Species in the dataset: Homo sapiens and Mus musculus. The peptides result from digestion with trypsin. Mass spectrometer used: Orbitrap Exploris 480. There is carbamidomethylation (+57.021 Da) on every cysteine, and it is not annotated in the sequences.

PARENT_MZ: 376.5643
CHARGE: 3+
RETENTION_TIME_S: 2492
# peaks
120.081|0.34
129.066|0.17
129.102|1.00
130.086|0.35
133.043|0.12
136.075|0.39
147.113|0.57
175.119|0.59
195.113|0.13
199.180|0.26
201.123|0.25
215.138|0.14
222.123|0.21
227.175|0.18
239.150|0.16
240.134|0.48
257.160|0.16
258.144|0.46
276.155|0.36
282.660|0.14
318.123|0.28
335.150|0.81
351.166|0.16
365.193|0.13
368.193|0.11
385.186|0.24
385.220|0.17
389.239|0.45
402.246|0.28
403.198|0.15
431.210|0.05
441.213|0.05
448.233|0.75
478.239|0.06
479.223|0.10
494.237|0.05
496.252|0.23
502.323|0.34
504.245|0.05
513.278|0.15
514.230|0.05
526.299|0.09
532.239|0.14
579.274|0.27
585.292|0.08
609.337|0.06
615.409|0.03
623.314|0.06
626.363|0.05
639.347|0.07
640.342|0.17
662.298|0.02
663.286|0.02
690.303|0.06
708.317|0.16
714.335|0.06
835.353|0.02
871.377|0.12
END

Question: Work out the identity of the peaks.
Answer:
129.102,y(1)-H2O
147.113,y(1)
240.134,b(2)-NH3
258.144,y(2)-H2O
389.239,y(3)
276.155,y(2)
130.086,y(1)-NH3
120.081,b(2)-H2O²⁺
502.323,y(4)
496.252,b(4)-NH3
385.220,b(3)
239.150,b(2)-H2O
257.160,b(2)
513.278,b(4)
368.193,b(3)-NH3
609.337,b(5)-NH3
626.363,b(5)
615.409,y(5)

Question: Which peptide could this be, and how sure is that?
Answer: KQQQILLEK (prob. 99%)

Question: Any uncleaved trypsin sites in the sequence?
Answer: Missed cleavage count: 1; located after K1.

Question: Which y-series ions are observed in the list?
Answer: y1, y2, y3, y4 and y5.

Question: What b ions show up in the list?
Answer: b2, b3, b4 and b5.